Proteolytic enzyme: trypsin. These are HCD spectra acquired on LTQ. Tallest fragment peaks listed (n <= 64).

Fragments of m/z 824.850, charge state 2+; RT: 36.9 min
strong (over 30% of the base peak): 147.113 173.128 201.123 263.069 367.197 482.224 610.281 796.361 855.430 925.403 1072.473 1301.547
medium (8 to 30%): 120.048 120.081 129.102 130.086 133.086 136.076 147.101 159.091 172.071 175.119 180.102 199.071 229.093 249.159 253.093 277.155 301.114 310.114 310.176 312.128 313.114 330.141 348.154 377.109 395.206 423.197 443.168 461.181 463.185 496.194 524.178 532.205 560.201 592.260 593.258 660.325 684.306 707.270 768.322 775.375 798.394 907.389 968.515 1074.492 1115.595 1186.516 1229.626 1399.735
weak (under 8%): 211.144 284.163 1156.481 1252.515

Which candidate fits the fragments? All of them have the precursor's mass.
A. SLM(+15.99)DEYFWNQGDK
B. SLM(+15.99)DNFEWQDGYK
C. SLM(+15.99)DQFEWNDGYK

Selected: B, SLM(+15.99)DNFEWQDGYK. Matched b and y ions per candidate: 6 for A, 12 for B and 9 for C.

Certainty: 99%
Marked peaks: a2 (173.128), y6 (796.361), y3 (367.197), y4 (482.224), b2 (201.123), y7 (925.403), internal-M(+15.99)D (263.069), y1 (147.113), y8 (1072.473), y5 (610.281), y10 (1301.547), imm Y (136.076), y1-H2O (129.102), y5-NH3 (593.258), y1-NH3 (130.086), imm F (120.081), imm W (159.091), y9 (1186.516), y2 (310.176), b5-NH3 (560.201), b4 (463.185), internal-QDG (301.114), internal-M(+15.99)DNF (524.178), y7-H2O (907.389), b6-NH3 (707.270), b3-CH4SO (284.163)